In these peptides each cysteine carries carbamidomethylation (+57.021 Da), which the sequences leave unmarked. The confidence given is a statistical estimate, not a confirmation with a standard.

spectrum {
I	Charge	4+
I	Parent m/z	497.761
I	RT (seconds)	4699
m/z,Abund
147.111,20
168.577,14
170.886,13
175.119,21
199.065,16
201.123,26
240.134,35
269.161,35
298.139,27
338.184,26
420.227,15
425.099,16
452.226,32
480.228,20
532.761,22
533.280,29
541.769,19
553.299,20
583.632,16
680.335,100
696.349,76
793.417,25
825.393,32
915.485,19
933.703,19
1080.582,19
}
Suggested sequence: SLHNLDILEKEYFNRP
Match confidence: near certain
Molecular formula: C90H138N24O27 | Share of listed intensity explained: 54% | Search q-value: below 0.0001 | Source protein: Kinase-associated lipoprotein B (kapB, Q08429) | Residues: 113-128 | Protein's organism: Bacillus subtilis
Interpreted peaks:
- b2, 201.123
- b3, 338.184
- b4, 452.226
- y8-H2O++, 532.761
- y4, 533.280
- y8++, 541.769
- b6, 680.335
- y5, 696.349
- b7, 793.417
- y6, 825.393

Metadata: The study covers Escherichia coli and Bacillus subtilis subsp. subtilis 6051-HGW. Experimental condition: strain: ATCC 6051; material: cells; medium: Bacillus minimal medium with glucose; treatment: glucose-2-13C labeling; dose: 0% 13C2 glucose (natural abundance). Proteins were proteolysed with trypsin. Instrument used: Q Exactive Plus. Fragmentation used: HCD.